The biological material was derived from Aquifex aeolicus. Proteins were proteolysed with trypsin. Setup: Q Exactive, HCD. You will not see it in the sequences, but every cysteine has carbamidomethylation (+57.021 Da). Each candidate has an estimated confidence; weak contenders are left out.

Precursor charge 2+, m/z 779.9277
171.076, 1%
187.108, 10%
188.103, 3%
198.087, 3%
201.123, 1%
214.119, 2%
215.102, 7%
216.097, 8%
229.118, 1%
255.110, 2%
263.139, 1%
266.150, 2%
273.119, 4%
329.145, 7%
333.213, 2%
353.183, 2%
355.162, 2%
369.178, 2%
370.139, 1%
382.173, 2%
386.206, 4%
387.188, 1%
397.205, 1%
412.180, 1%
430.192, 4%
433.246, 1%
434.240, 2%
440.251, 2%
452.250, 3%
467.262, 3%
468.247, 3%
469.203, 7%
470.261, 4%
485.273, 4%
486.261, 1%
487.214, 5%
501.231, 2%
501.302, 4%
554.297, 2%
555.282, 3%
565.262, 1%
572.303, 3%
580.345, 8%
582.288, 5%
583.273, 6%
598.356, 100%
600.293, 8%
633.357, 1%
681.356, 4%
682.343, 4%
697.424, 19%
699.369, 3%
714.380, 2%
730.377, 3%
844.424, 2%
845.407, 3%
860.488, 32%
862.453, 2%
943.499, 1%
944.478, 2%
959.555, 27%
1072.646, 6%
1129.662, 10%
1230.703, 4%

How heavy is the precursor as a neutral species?
It is 1557.841 Da, since (m/z − 1.00728) × 2 gives that value.

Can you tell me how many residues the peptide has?
A total of 15 residues.

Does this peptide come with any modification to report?
None.

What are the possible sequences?
DVNTGLVYVPPASVK, probability 99%

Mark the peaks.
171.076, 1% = ?
187.108, 10% = a2
188.103, 3% = int NT-CO
198.087, 3% = int NT-H2O
201.123, 1% = ?
214.119, 2% = int VN
215.102, 7% = b2
216.097, 8% = int NT
229.118, 1% = ?
255.110, 2% = int NTG-H2O
263.139, 1% = int VY
266.150, 2% = int PPA
273.119, 4% = int NTG
329.145, 7% = b3
333.213, 2% = y3
353.183, 2% = int PPAS
355.162, 2% = ?
369.178, 2% = ?
370.139, 1% = ?
382.173, 2% = ?
386.206, 4% = int NTGL
387.188, 1% = ?
397.205, 1% = ?
412.180, 1% = b4-H2O
430.192, 4% = b4
433.246, 1% = int GLVY
434.240, 2% = ?
440.251, 2% = ?
452.250, 3% = int PPASV
467.262, 3% = ?
468.247, 3% = ?
469.203, 7% = b5-H2O
470.261, 4% = ?
485.273, 4% = ?
486.261, 1% = ?
487.214, 5% = b5
501.231, 2% = ?
501.302, 4% = y5
554.297, 2% = ?
555.282, 3% = ?
565.262, 1% = ?
572.303, 3% = a6
580.345, 8% = y6-H2O
582.288, 5% = b6-H2O
583.273, 6% = b6-NH3
598.356, 100% = y6
600.293, 8% = b6
633.357, 1% = ?
681.356, 4% = b7-H2O
682.343, 4% = b7-NH3
697.424, 19% = y7
699.369, 3% = b7
714.380, 2% = ?
730.377, 3% = ?
844.424, 2% = b8-H2O
845.407, 3% = b8-NH3
860.488, 32% = y8
862.453, 2% = ?
943.499, 1% = ?
944.478, 2% = b9-NH3
959.555, 27% = y9
1072.646, 6% = y10
1129.662, 10% = y11
1230.703, 4% = y12

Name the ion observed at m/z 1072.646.
m/z 1072.646 corresponds to y10, i.e. the last 10 residues (LVYVPPASVK), charge 1+.

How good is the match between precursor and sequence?
The calculated value is m/z 779.9274, and the resulting error is +0.4 ppm.

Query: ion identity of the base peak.
At m/z 598.356 the ion is y6, which denotes the last 6 residues (PPASVK), charge 1+.